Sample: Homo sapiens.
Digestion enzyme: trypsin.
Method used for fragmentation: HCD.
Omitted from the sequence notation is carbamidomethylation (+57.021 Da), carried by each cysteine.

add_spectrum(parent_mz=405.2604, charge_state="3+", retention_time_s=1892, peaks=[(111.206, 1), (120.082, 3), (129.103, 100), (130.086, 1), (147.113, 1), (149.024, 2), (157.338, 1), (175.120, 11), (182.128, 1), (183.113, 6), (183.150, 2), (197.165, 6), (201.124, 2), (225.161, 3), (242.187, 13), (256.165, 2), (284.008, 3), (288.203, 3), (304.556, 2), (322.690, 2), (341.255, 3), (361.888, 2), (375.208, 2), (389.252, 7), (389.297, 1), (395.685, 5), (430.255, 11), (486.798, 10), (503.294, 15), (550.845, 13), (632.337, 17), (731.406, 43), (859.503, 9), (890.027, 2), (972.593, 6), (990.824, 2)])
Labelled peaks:
175.120 y1
225.161 b2-NH3
242.187 b2
288.203 y2
341.255 internal LKV
389.252 y3
430.255 y7²⁺
486.798 y8²⁺
503.294 y4
550.845 y9²⁺
632.337 y5
731.406 y6
859.503 y7
972.593 y8
Top hit: LKLKVENTIR
Assignment confidence: 99%
Formula: C54H100N16O15 | Theoretical neutral mass: 1212.7554 Da | Explained intensity: 52% | Bond coverage: 9 of 9 | Source protein: RNA polymerase-associated protein LEO1 (LEO1, Q8WVC0) | Taxon: Homo sapiens | Precursor neutral mass: 1212.759 Da